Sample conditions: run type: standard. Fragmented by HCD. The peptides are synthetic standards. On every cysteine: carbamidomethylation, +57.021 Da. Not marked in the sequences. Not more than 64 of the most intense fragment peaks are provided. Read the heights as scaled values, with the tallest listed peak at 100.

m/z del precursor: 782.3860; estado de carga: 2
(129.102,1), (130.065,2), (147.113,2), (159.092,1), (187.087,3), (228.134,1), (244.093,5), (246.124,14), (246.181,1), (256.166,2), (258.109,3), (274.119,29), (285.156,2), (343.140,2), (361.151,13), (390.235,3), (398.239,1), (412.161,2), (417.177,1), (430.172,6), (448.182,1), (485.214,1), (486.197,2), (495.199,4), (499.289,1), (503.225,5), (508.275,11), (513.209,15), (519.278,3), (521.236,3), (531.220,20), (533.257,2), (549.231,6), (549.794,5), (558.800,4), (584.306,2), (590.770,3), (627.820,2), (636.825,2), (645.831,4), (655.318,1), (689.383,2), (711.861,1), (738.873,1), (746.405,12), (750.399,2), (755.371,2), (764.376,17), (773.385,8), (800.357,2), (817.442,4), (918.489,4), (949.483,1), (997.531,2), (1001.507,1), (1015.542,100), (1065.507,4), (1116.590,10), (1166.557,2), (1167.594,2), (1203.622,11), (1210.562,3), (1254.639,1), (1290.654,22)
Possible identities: {"SWSSTPTAGGIEGSVK": "99%"}
Theoretical neutral mass: 1562.7577 Da | Precursor error: -0.1 ppm
Ions assigned: 129.102: y1-H2O, 147.113: y1, 159.092: imm. W, 228.134: int(GGI), 246.124: a2, 246.181: y2, 274.119: b2, 343.140: b3-H2O, 361.151: b3, 390.235: y4, 430.172: b4-H2O, 448.182: b4, 508.275: y11++, 519.278: y5, 521.236: a5, 531.220: b5-H2O, 549.231: b5, 549.794: y12-H2O++, 558.800: y12++, 636.825: y14-H2O++, 645.831: y14++, 689.383: y7, 738.873: y15++, 746.405: y8, 773.385: precursor-H2O++, 800.357: b8-H2O, 817.442: y9, 918.489: y10, 997.531: y11-H2O, 1015.542: y11, 1116.590: y12, 1203.622: y13, 1290.654: y14